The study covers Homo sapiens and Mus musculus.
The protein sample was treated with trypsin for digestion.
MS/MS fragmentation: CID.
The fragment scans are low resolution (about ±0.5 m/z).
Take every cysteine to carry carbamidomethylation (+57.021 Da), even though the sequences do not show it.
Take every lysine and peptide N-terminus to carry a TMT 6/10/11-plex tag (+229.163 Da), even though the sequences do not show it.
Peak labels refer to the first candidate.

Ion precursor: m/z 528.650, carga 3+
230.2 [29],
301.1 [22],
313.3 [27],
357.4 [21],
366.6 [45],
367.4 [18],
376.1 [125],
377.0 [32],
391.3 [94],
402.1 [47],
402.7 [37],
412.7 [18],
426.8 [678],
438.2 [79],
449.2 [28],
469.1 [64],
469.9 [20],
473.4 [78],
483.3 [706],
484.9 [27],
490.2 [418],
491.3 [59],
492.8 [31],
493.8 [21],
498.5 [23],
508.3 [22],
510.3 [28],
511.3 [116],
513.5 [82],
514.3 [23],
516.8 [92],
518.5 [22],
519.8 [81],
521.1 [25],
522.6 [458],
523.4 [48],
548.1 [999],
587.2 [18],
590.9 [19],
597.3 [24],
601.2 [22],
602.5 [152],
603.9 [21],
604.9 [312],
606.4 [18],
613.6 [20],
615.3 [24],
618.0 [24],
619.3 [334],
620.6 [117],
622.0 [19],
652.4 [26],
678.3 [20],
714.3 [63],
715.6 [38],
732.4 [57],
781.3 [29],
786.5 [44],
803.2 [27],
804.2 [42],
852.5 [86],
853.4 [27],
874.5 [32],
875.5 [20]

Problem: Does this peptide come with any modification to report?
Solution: No modifications to list.

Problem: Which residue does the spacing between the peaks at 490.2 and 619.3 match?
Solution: The observed gap, 129.1, agrees with the residue mass of glutamate (E), 129.0.

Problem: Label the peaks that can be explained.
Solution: 376.1 = y1+ +K | 490.2 = y2+ +N | 619.3 = y3+ +E | 732.4 = y4+ +L | 874.5 = y6+ +AA | 597.3 = b3+ +HMV | 781.3 = b5+ +LA | 391.3 = b5++ | 852.5 = b6+ +A | 426.8 = b6++ | 483.3 = b7++ +L | 548.1 = b8++ +E | 604.9 = b9++ +N | 714.3 = y4-H2O+ | 522.6 = parent-H2O+++ | 377.0 = y1+ isotope | 491.3 = y2+ isotope | 853.4 = b6+ isotope | 875.5 = y6+ isotope

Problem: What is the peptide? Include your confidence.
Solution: HMVLAALENK, probability 0.99

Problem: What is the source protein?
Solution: N-alpha-acetyltransferase 10 (Naa10, Q9QY36, Mus musculus), residues 170 to 179.

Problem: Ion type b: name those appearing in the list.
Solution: b3, b5, b6, b7, b8 and b9.

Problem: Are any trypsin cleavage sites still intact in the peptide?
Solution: Missed cleavages: none.

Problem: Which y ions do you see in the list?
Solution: y1, y2, y3, y4 and y6.